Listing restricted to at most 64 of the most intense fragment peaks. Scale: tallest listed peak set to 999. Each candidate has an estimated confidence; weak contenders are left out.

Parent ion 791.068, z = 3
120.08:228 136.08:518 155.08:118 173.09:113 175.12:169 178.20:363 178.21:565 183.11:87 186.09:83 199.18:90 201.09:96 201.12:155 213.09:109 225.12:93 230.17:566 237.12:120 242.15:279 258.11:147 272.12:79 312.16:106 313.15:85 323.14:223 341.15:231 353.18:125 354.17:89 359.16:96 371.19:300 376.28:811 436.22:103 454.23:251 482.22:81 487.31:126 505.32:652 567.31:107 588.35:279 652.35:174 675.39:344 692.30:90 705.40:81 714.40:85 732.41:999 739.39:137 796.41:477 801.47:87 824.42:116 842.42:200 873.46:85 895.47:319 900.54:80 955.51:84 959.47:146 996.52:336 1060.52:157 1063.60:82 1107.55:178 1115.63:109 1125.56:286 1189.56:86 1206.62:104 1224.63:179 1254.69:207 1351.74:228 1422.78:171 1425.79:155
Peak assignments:
376.28 y1 +K(+229.16)
505.32 y2 +E
652.35 y3 +M(+15.99)
739.39 y4 +S
796.41 y5 +G
959.47 y6 +Y
1060.52 y7 +T
1189.56 y8 +E
201.09 b2 +EA
272.12 b3 +A
359.16 b4 +S
842.42 b8
955.51 b9 +L
487.31 y2-H2O
588.35 y3-CH4SO
675.39 y4-CH4SO
732.41 y5-CH4SO
895.47 y6-CH4SO
996.52 y7-CH4SO
1125.56 y8-CH4SO
1224.63 y9-CH4SO
341.15 b4-H2O
454.23 b5-H2O
567.31 b6-H2O
824.42 b8-H2O
173.09 a2
353.18 internal LQE-H2O
371.19 internal LQE
136.08 imm Y
230.17 tag ion
Peptide call: EAASILQELQVETYGSM(+15.99)EK(+229.16) (99%)
PTMs: oxidation on M17 and a TMT 6/10/11-plex tag on K19
Elemental formula: C99[13C]4H168N23[15N]O37S
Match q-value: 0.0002
Protein: 26S proteasome non-ATPase regulatory subunit 12 (Psmd12, Q9D8W5)
Organism: Mus musculus
Precursor neutral mass: 2370.182 Da
Order not fixed by the main ion series: E1-A2, I5-E8, Q10-V11

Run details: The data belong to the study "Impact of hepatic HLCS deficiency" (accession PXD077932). The sample originates from Mus musculus. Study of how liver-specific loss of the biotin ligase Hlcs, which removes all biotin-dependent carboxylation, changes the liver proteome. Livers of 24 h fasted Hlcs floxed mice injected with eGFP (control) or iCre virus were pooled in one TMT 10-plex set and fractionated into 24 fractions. Experimental condition: run type: fraction series; material: liver; genotype: Hlcs floxed; time: 24 h fasted; tmt mix: eGFP-injected control and iCre-injected Hlcs liver knockout; fraction: 19. Proteins were subjected to digestion with trypsin. The fragmentation method was HCD, and the measurements were made on Orbitrap Fusion Lumos.